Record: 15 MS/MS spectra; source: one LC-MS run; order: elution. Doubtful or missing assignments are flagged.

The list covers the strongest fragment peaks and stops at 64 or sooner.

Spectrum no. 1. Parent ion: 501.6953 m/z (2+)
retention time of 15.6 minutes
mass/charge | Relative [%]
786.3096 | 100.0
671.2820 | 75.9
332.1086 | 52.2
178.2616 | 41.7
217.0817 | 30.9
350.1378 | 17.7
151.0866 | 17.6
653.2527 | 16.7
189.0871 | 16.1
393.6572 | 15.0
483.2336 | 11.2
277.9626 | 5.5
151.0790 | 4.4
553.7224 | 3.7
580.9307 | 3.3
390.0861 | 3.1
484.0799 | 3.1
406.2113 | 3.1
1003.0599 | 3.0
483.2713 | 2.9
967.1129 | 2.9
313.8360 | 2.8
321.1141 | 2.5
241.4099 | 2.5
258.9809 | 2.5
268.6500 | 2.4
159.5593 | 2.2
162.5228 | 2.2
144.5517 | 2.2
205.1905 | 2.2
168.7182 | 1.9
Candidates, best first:
- SEDPSHPSM[+15.9949], 0.90
What each peak is: 189.0871 = a2, 217.0817 = b2, 332.1086 = b3, 350.1378 = y3, 393.6572 = y7(2+), 653.2527 = b6, 671.2820 = y6, 786.3096 = y7

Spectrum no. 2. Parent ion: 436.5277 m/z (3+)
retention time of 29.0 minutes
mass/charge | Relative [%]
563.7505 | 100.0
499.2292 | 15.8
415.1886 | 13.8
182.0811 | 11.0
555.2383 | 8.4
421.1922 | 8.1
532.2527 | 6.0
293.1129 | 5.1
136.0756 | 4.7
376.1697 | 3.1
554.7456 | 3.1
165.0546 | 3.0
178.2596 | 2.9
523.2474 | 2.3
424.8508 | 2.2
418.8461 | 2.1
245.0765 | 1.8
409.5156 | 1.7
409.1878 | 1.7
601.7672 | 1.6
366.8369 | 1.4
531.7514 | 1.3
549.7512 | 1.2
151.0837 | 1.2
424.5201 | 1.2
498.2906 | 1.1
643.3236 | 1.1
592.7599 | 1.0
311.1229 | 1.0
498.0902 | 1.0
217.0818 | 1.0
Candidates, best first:
- DEM[+15.9949]ARHLQEY, 0.90
What each peak is: 136.0756 = imm. Y, 182.0811 = y1, 217.0818 = a2, 245.0765 = b2, 293.1129 = y2-18, 311.1229 = y2, 499.2292 = b8(2+), 523.2474 = y8-18(2+), 532.2527 = y8(2+), 554.7456 = b9-18(2+), 555.2383 = b9-17(2+), 563.7505 = b9(2+)

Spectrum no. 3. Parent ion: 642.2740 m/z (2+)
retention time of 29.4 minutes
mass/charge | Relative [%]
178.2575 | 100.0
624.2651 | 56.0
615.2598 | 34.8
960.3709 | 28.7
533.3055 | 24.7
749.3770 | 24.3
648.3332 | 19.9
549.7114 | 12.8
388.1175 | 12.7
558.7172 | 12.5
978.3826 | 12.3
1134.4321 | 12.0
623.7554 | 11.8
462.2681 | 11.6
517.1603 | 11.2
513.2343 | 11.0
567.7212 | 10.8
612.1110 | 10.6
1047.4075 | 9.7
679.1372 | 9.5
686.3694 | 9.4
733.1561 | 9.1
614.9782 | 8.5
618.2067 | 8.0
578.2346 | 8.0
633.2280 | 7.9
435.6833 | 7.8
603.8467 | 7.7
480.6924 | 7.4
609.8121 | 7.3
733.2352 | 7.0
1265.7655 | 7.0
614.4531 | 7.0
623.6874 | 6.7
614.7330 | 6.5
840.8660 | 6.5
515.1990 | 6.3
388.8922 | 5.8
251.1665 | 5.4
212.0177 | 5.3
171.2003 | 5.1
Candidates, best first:
- EEM[+15.9949]ETDARSSL, 0.99
What each peak is: 388.1175 = b3-18, 462.2681 = y4, 480.6924 = b8-18(2+), 513.2343 = y9(2+), 517.1603 = b4-18, 533.3055 = y5, 567.7212 = b10-18(2+), 618.2067 = b5-18, 648.3332 = y6, 733.2352 = b6-18, 749.3770 = y7, 960.3709 = b8-18, 978.3826 = b8, 1047.4075 = b9-18, 1134.4321 = b10-18

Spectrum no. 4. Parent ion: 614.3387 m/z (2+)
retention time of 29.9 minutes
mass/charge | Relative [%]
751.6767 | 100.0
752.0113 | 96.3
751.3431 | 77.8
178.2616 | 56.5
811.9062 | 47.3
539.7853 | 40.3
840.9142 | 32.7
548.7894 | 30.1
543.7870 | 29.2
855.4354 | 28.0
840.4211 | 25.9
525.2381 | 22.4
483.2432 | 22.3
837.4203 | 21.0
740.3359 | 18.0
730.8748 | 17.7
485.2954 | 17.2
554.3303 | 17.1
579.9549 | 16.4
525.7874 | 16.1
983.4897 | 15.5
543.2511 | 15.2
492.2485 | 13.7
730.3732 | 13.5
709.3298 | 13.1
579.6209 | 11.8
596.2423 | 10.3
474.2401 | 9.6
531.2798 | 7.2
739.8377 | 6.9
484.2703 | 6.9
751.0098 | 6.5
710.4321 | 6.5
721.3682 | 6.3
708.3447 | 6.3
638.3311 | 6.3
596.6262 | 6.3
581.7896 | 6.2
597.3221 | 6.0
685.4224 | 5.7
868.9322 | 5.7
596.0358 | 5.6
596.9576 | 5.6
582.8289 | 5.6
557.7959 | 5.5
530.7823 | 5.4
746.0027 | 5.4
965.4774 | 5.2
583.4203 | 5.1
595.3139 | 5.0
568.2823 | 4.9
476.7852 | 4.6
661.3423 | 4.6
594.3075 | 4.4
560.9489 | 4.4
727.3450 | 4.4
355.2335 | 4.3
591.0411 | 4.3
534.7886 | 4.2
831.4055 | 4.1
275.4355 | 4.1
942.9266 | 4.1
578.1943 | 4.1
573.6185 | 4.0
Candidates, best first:
- EEQRPSKQLL, 0.99
What each peak is: 355.2335 = y3-18, 476.7852 = y8-17(2+), 483.2432 = b8-18(2+), 485.2954 = y8(2+), 492.2485 = b8(2+), 525.2381 = b4-18, 539.7853 = b9-18(2+), 543.2511 = b4, 548.7894 = b9(2+), 554.3303 = PSKQL internal, 685.4224 = y6, 709.3298 = b6-18, 837.4203 = b7-18, 855.4354 = b7, 965.4774 = b8-18, 983.4897 = b8

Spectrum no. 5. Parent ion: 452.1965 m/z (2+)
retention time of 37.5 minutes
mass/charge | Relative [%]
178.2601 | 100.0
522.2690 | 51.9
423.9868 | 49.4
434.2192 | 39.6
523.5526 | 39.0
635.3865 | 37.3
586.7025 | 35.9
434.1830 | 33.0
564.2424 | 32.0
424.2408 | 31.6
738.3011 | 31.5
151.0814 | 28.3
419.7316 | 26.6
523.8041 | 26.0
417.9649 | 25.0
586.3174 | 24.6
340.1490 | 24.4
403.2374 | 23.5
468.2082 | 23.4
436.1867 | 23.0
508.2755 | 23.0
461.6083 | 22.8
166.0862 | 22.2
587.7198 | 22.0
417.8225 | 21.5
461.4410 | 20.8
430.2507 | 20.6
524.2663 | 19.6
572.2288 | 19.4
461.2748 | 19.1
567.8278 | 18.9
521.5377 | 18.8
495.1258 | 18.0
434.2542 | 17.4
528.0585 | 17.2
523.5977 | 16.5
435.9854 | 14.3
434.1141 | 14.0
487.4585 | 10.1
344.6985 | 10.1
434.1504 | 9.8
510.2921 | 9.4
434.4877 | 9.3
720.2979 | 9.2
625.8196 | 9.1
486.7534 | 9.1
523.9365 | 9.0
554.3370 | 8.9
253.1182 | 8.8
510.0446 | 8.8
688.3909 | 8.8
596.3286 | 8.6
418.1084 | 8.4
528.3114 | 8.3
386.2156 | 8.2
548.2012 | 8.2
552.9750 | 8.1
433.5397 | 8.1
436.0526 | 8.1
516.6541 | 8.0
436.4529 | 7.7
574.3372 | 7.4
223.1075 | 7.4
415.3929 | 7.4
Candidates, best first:
- SYGQQSSF, 0.90
What each peak is: 166.0862 = y1, 223.1075 = a2, 253.1182 = y2, 340.1490 = y3, 436.1867 = b4, 468.2082 = y4, 564.2424 = b5, 720.2979 = b7-18, 738.3011 = b7

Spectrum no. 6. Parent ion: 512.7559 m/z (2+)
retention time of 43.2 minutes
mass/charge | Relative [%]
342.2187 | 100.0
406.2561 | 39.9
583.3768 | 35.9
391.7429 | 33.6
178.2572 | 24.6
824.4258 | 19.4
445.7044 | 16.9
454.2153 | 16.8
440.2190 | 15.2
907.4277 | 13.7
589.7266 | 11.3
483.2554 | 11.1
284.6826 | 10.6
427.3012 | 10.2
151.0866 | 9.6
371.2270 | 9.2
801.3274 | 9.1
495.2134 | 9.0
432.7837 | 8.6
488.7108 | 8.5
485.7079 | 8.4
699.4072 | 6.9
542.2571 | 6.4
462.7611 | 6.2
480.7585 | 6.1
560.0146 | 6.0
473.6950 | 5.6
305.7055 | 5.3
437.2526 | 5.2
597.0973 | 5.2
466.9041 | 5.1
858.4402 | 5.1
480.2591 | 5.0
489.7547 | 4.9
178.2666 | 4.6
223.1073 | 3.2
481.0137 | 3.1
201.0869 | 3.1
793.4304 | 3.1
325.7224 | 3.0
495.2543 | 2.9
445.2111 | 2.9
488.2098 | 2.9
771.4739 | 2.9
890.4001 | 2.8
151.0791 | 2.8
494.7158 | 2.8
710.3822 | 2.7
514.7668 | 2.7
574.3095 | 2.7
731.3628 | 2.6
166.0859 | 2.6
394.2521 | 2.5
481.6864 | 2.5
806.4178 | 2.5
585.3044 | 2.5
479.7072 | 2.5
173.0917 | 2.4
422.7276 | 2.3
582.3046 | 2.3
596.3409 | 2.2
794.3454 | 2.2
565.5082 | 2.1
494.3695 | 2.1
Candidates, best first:
- AENNIHDLV, 0.99
What each peak is: 173.0917 = a2, 201.0869 = b2, 445.2111 = b8-18(2+), 445.7044 = b8-17(2+), 454.2153 = b8(2+), 483.2554 = y4, 542.2571 = b5, 596.3409 = y5, 710.3822 = y6, 794.3454 = b7, 806.4178 = y7-18, 824.4258 = y7, 890.4001 = b8-17, 907.4277 = b8

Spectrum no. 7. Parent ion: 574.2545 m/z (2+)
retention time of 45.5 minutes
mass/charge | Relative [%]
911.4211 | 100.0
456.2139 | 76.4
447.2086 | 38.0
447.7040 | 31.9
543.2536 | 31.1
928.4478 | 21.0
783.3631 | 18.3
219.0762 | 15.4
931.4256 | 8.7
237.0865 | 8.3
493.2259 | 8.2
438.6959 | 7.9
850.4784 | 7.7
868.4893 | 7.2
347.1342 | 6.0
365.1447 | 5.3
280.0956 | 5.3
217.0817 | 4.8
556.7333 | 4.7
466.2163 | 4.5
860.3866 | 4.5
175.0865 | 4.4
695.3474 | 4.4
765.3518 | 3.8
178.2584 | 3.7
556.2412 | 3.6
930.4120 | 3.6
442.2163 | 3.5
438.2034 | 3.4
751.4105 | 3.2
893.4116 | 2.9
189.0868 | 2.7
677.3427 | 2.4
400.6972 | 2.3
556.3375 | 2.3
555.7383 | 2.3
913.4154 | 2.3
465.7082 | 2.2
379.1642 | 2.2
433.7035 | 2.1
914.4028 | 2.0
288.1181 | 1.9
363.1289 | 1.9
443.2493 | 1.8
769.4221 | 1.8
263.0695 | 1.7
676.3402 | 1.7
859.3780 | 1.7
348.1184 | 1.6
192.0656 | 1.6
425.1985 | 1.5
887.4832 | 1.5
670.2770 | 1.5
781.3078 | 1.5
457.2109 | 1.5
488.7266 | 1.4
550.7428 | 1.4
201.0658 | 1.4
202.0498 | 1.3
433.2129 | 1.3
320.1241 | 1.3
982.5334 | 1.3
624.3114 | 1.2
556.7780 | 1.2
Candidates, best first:
- SEAGSHTLQSM, 0.99
What each peak is: 189.0868 = a2, 217.0817 = b2, 219.0762 = y2-18, 237.0865 = y2, 288.1181 = b3, 347.1342 = y3-18, 348.1184 = y3-17, 365.1447 = y3, 447.2086 = b9-18(2+), 447.7040 = b9-17(2+), 456.2139 = b9(2+), 457.2109 = y9-18(2+), 466.2163 = y9(2+), 670.2770 = b7, 765.3518 = b8-18, 783.3631 = b8, 860.3866 = y8, 893.4116 = b9-18, 911.4211 = b9, 913.4154 = y9-18, 914.4028 = y9-17, 931.4256 = y9

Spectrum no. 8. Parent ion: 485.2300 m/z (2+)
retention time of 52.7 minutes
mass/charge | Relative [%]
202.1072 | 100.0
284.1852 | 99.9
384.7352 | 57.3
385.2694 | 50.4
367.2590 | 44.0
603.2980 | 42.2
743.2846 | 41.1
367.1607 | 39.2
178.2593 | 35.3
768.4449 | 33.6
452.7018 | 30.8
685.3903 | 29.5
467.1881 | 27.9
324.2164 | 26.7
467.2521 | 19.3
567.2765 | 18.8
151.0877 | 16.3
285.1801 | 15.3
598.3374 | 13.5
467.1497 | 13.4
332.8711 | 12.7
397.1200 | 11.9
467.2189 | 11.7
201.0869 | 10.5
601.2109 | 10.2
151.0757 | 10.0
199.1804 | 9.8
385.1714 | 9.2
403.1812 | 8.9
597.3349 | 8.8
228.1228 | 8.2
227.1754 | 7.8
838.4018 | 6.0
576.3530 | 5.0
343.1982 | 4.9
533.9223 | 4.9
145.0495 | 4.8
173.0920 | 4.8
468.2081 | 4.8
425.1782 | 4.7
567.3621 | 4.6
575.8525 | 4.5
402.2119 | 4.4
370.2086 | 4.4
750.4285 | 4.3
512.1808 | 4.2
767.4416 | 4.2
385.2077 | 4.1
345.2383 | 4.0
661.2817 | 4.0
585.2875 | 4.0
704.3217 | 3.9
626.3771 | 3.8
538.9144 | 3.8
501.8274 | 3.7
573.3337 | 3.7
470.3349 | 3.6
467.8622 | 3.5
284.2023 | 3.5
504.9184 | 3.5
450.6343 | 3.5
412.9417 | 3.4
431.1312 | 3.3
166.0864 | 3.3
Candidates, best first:
- SDSLSLNSF, 0.30
- SESVTVNSF, 0.30
What each peak is (top candidate): 166.0864 = y1, 367.1607 = y3, 385.1714 = b4-18, 403.1812 = b4, 567.2765 = y5, 585.2875 = b6-18, 603.2980 = b6

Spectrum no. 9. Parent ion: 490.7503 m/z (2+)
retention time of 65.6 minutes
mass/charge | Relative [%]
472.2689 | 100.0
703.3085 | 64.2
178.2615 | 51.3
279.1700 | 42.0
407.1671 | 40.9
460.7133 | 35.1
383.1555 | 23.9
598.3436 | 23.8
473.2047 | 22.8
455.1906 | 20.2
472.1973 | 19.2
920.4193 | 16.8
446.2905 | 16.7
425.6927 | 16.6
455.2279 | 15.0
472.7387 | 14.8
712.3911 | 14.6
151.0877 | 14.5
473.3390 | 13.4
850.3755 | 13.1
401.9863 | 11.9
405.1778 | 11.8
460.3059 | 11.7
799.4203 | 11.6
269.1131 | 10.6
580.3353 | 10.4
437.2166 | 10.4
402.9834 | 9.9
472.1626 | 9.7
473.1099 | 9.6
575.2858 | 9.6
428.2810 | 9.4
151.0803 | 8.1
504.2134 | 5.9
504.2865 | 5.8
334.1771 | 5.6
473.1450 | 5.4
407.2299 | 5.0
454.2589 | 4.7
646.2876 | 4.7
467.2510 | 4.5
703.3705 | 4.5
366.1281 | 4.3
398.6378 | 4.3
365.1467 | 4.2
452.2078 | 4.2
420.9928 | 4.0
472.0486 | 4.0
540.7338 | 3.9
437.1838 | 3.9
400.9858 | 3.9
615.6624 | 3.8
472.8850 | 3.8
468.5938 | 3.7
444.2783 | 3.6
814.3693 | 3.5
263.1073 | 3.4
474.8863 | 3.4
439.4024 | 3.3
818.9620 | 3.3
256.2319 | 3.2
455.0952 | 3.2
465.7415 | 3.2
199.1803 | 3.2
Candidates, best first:
- EEILLNSY, 0.85
What each peak is: 269.1131 = y2, 365.1467 = y3-18, 366.1281 = y3-17, 383.1555 = y3, 467.2510 = b4-18, 580.3353 = b5-18, 598.3436 = b5, 712.3911 = b6, 799.4203 = b7

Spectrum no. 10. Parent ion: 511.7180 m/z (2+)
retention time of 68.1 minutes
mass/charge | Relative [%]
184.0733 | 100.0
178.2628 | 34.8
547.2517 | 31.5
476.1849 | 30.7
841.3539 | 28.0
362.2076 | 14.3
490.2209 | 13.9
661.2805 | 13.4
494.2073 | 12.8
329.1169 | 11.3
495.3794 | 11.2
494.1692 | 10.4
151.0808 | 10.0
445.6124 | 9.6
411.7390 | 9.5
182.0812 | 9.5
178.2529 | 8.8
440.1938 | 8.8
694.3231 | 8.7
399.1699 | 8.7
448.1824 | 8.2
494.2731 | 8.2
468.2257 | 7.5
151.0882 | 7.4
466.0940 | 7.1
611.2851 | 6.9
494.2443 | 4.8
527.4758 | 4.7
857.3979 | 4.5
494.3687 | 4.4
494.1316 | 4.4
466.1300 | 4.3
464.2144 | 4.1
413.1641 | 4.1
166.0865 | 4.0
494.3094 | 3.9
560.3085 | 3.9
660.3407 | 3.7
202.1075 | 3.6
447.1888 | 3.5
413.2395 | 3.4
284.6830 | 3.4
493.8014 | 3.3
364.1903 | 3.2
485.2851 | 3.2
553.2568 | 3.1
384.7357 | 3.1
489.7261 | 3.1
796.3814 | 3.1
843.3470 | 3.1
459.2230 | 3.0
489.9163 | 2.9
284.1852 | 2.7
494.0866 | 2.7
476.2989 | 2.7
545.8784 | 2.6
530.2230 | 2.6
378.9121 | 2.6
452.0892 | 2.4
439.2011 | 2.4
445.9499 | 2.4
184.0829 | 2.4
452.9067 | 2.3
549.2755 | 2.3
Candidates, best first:
- FEGNVFM[+15.9949]Y, 0.99
What each peak is: 182.0812 = y1, 329.1169 = y2, 448.1824 = b4, 476.1849 = y3, 530.2230 = b5-17, 547.2517 = b5, 694.3231 = b6, 841.3539 = b7

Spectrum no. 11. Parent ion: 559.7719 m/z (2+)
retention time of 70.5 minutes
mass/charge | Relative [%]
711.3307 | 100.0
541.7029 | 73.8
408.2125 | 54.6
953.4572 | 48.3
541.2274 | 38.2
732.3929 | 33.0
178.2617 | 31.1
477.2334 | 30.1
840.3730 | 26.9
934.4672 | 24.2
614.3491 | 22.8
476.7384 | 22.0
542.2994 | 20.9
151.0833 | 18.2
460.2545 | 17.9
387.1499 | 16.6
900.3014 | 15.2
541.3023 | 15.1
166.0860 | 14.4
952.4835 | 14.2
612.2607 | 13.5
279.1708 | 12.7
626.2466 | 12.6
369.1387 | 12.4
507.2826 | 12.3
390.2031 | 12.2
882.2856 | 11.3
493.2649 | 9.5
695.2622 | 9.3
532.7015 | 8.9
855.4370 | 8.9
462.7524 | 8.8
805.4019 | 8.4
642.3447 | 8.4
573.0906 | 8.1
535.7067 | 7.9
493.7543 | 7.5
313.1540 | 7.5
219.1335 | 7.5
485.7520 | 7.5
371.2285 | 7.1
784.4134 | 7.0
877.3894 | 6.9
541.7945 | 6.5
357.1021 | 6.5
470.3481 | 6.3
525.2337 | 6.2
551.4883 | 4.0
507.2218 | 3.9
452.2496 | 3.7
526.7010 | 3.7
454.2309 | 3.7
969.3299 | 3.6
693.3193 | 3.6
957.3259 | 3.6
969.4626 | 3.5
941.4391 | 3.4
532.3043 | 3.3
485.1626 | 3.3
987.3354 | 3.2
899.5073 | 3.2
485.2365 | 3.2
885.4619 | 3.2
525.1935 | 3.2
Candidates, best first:
- EEQPQVELF, 0.99
What each peak is: 166.0860 = y1, 279.1708 = y2, 369.1387 = b3-18, 387.1499 = b3, 390.2031 = y3-18, 408.2125 = y3, 454.2309 = PQVE internal, 507.2826 = y4, 612.2607 = b5, 693.3193 = b6-18, 711.3307 = b6, 732.3929 = y6, 840.3730 = b7, 953.4572 = b8

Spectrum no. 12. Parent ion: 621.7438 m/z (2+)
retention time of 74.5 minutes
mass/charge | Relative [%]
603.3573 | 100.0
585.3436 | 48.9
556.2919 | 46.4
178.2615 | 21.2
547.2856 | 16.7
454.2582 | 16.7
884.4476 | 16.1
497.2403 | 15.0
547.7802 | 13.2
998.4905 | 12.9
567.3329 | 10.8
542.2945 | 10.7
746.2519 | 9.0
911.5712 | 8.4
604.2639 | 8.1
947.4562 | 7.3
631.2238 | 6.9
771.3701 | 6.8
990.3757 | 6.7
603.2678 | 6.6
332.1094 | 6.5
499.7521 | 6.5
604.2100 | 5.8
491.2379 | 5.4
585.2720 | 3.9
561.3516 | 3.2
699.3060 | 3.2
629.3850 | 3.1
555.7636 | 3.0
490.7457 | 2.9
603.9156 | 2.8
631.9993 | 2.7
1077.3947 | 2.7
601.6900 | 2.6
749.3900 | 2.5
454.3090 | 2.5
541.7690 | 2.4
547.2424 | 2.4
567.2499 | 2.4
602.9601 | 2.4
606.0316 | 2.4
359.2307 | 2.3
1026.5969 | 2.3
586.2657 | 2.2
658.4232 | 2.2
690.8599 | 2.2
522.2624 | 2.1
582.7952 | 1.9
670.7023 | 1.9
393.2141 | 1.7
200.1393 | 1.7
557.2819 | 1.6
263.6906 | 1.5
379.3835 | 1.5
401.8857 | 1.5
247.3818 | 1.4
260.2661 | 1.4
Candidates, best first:
- SEPDDSDPFSF, 0.90
What each peak is: 497.2403 = y4, 631.2238 = b6, 699.3060 = y6, 746.2519 = b7, 990.3757 = b9, 1077.3947 = b10

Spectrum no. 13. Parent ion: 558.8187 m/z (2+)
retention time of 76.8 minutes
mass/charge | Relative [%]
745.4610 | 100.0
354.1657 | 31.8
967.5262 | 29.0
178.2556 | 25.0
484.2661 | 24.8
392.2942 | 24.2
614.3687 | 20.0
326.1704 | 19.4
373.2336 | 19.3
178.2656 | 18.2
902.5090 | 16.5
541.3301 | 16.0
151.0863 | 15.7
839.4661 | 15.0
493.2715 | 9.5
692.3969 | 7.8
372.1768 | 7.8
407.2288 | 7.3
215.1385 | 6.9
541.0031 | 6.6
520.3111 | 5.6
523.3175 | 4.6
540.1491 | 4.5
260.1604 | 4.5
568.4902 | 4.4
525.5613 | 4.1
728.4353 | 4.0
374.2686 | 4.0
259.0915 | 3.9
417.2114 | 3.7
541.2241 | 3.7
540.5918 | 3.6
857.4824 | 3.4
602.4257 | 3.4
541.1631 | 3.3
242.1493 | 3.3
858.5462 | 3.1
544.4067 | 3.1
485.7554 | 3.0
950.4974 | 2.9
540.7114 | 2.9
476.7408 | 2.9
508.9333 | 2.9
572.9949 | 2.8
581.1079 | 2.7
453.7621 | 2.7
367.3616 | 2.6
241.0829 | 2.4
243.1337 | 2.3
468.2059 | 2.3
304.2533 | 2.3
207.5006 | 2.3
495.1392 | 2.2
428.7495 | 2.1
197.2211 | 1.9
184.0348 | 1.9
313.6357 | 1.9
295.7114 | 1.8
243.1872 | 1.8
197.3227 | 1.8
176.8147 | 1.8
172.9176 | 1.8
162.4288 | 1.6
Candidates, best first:
- EEIPKIFQI, 0.99
What each peak is: 241.0829 = b2-18, 242.1493 = y2-18, 243.1337 = y2-17, 259.0915 = b2, 260.1604 = y2, 354.1657 = b3-18, 372.1768 = b3, 373.2336 = y6(2+), 407.2288 = y3, 484.2661 = b8-18(2+), 493.2715 = b8(2+), 520.3111 = y4, 614.3687 = PKIFQ internal, 692.3969 = b6-18, 728.4353 = y6-17, 745.4610 = y6, 839.4661 = b7-18, 857.4824 = b7, 858.5462 = y7, 967.5262 = b8-18

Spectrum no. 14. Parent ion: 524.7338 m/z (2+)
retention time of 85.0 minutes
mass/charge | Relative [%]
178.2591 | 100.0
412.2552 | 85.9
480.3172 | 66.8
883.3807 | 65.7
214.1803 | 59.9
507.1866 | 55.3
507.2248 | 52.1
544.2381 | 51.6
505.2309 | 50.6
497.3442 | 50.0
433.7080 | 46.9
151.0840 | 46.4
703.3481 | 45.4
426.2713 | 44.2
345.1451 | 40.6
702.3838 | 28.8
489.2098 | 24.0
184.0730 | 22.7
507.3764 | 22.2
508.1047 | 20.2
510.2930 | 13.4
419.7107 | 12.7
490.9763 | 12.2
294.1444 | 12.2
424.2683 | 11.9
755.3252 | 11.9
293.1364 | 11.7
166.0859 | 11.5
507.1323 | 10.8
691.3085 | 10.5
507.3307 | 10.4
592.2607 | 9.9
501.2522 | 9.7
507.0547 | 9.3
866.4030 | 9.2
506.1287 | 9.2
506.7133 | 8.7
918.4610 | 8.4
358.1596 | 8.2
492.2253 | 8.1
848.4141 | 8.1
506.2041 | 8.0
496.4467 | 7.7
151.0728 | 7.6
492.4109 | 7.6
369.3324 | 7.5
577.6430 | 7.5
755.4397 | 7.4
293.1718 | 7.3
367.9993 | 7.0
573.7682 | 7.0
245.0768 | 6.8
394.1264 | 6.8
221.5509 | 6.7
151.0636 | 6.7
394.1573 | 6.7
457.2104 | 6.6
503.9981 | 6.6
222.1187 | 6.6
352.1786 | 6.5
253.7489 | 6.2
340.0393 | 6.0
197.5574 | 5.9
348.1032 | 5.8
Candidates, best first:
- DELFSYQF, 0.99
What each peak is: 166.0859 = y1, 245.0768 = b2, 294.1444 = y2, 358.1596 = b3, 457.2104 = y3, 505.2309 = b4, 544.2381 = y4, 592.2607 = b5, 691.3085 = y5, 755.3252 = b6, 883.3807 = b7

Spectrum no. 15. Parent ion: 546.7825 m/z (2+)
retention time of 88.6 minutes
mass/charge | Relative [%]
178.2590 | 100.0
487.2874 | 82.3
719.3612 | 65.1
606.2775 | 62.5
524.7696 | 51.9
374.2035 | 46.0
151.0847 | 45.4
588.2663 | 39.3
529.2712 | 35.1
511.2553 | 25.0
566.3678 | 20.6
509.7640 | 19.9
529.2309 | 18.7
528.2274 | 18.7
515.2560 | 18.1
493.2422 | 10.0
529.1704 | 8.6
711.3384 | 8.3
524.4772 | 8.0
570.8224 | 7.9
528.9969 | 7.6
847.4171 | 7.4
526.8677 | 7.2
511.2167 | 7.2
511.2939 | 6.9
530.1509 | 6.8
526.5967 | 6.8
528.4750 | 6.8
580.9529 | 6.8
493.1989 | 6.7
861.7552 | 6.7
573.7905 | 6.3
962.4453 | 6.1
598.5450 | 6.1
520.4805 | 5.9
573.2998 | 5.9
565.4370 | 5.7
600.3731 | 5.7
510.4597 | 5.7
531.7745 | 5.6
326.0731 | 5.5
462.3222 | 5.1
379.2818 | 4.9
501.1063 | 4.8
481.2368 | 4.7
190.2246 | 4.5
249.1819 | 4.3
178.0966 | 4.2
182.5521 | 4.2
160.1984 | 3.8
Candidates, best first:
- DEFTIIQNL, 0.99
What each peak is: 374.2035 = y3, 487.2874 = y4, 588.2663 = b5-18, 600.3731 = y5, 606.2775 = b5, 719.3612 = b6, 847.4171 = b7

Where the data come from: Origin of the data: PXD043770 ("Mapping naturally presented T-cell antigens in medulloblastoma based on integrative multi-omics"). This one is from Homo sapiens. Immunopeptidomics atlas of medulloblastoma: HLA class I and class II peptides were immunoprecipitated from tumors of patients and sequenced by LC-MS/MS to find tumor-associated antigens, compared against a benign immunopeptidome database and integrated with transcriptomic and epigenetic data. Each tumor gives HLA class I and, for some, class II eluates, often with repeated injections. Experimental condition: material: brain tumor tissue; clinical group: medulloblastoma; extract: HLA class I immunoprecipitation (W6/32). The workflow contained no protease digestion step. Data were collected with CID fragmentation on Orbitrap Fusion Lumos.